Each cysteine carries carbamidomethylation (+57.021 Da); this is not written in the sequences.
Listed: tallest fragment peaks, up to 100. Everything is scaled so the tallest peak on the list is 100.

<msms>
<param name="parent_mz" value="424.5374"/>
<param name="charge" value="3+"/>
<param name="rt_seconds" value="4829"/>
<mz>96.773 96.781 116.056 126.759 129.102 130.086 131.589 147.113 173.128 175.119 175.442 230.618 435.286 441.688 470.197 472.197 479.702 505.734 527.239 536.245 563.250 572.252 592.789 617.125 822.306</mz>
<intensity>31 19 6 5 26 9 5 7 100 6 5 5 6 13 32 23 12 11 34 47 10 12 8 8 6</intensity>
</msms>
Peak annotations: 147.11 = y1 +K | 479.70 = y9^2 | 536.25 = y10^2 +L | 592.79 = y11^2 +L | 129.10 = y1-H2O | 130.09 = y1-NH3 | 527.24 = y10-H2O^2 | 173.13 = a2
Possible sequences:
1. SLLGNMVEGVSK with a calcium ion in place of two protons (+37.947 Da); the site is not settled, probability 40%
Precursor neutral mass: 1270.590 Da

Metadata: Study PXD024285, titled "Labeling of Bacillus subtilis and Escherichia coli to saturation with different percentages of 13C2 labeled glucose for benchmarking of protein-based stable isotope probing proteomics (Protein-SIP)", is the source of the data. The study's record names Escherichia coli and Bacillus subtilis subsp. subtilis 6051-HGW. The proteins had been digested by trypsin. Run on Q Exactive Plus, fragmented with HCD.